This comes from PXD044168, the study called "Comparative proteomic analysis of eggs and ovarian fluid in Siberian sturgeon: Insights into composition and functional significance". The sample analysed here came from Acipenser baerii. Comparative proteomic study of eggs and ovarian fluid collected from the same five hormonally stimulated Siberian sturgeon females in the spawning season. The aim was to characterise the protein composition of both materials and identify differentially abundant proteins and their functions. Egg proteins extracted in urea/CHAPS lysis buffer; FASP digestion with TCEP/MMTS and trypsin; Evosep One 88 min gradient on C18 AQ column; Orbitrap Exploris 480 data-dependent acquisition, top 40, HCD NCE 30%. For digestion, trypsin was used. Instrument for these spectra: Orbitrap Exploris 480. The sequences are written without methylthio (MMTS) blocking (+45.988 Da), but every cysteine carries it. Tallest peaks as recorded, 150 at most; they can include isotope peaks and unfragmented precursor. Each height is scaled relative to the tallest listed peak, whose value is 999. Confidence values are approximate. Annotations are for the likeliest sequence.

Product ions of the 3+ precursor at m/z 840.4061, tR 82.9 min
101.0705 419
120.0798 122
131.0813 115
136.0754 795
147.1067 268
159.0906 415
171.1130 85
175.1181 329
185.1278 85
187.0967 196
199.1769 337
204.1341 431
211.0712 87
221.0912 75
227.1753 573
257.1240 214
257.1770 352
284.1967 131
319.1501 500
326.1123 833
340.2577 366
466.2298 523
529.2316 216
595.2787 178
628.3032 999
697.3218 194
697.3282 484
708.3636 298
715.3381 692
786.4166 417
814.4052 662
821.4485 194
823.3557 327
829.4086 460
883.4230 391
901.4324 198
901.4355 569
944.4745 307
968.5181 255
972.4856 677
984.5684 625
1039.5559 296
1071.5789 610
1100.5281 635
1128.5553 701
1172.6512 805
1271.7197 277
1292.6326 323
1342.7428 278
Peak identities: 101.0705 = immonium Q; 120.0798 = immonium F; 136.0754 = immonium Y; 171.1130 = GL internal; 204.1341 = y2; 221.0912 = YG internal; 257.1240 = QQ internal; 466.2298 = y4; 529.2316 = b5; 628.3032 = b6; 697.3282 = b7-H2O; 715.3381 = b7; 814.4052 = b8; 829.4086 = y7; 883.4230 = b9-H2O; 901.4355 = b9; 1100.5281 = b11; 1128.5553 = y10
Suggested sequence: RADEGVSVSAQQYGLESLYFDGK [0.99]
PTMs: none | Calculated mass: 2518.1976 Da | Precursor error: -0.4 ppm | Neutral mass: 2518.196 Da | Stretches of unproven order: R1-G5, A10-Q11, Q12-Y13, G14-E16, S17-Y19, F20-D21, G22-K23